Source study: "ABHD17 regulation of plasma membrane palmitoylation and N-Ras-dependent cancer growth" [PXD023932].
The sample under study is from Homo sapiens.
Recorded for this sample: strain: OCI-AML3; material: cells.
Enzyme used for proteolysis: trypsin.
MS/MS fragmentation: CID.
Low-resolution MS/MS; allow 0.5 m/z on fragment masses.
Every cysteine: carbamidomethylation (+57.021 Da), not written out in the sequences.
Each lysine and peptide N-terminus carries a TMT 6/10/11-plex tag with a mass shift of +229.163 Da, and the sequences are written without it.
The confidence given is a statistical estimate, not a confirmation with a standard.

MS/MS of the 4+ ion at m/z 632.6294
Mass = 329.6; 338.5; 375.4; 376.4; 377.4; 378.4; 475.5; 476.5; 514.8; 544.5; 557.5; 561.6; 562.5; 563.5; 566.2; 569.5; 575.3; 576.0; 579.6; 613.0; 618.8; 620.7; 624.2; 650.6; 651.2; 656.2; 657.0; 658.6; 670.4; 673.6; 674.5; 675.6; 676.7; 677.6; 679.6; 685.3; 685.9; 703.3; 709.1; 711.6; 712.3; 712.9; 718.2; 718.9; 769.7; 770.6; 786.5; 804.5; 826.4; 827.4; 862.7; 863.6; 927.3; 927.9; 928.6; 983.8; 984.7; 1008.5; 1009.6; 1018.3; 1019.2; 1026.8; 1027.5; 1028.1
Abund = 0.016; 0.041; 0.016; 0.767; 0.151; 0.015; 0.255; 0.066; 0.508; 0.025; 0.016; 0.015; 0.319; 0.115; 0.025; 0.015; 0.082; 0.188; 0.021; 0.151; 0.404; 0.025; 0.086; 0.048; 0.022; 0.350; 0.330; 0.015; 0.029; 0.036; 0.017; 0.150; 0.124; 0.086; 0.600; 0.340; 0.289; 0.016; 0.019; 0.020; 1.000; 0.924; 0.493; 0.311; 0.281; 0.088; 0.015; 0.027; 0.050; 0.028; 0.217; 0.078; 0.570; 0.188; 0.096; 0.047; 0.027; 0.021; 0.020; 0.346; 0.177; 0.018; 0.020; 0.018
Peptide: MPVIKPDIANWELSVK (confidence 0.99)
Monoisotopic mass: 2526.4852 Da; Precursor error: +1.3 ppm; Share of listed intensity explained: 40%; Cleavages seen: 9 of 15; From protein: Propionyl-CoA carboxylase alpha chain, mitochondrial (PCCA, P05165); Taxon: Homo sapiens; Stretches of unproven order: M1-I4, K5-D7, I8-A9
Identified fragments:
* 376.4 = y1
* 475.5 = y2
* 562.5 = y3
* 675.6 = y4
* 338.5 = y4^2+
* 804.5 = y5
* 670.4 = b4
* 620.7 = b7^2+
* 712.9 = b9^2+
* 769.7 = b10^2+
* 862.7 = b11^2+
* 927.3 = b12^2+
* 983.8 = b13^2+
* 544.5 = y3-H2O
* 579.6 = y8-H2O^2+
* 1018.3 = b14-H2O^2+
* 377.4 = y1 isotope
* 476.5 = y2 isotope
* 563.5 = y3 isotope